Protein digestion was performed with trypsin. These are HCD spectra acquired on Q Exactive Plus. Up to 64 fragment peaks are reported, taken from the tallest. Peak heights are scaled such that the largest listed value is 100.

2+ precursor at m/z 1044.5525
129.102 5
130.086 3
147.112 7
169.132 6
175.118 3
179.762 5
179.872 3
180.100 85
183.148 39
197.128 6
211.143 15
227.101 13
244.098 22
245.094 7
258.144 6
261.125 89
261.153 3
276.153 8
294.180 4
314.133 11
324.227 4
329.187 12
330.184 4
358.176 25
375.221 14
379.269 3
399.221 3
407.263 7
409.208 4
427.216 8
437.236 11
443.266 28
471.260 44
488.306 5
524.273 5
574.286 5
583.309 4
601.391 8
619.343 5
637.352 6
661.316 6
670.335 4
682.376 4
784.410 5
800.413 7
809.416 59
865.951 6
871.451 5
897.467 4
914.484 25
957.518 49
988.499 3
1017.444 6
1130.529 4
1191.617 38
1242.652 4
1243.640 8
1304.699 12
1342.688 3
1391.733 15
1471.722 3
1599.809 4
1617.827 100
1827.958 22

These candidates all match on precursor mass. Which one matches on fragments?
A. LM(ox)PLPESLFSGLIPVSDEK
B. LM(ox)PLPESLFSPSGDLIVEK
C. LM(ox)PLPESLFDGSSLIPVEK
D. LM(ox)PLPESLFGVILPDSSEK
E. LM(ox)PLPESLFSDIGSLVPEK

The answer is LM(ox)PLPESLFSPSGDLIVEK, option B.

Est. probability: 99%
Identified fragments: y1-H2O = 129.102, y1-NH3 = 130.086, y1 = 147.112, int PL-CO = 183.148, b2-CH4SO = 197.128, int PL = 211.143, int PE = 227.101, int M(ox)P = 245.094, y2-H2O = 258.144, b2 = 261.125, y2 = 276.153, b3-CH4SO = 294.180, int PES = 314.133, a3 = 330.184, b3 = 358.176, y3 = 375.221, int GDLI = 399.221, b4-CH4SO = 407.263, int LPES = 427.216, int PLPE = 437.236, a4 = 443.266, b4 = 471.260, y4 = 488.306, int PESLF = 574.286, y5 = 601.391, int PLPESL = 637.352, int PESLFS = 661.316, y15-H2O²⁺ = 800.413, y15²⁺ = 809.416, y16²⁺ = 865.951, b8 = 897.467, y17²⁺ = 914.484, y9 = 957.518, y11 = 1191.617, y12 = 1304.699, y13 = 1391.733, y15-H2O = 1599.809, y15 = 1617.827, y17 = 1827.958